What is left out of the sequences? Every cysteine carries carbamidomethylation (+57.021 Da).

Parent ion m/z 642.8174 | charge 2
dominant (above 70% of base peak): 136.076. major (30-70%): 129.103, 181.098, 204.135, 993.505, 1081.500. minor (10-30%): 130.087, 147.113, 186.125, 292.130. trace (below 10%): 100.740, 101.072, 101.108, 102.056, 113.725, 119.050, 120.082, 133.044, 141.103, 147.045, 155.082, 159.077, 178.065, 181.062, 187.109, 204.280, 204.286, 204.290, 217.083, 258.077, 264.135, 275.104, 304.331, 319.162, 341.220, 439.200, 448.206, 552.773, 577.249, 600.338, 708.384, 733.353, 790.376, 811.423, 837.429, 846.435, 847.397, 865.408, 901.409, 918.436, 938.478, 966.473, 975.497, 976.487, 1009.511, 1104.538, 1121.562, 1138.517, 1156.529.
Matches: unknown
Measured neutral mass: 1283.620 Da

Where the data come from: Digestion of the proteins employed trypsin. Source instrument: Q Exactive.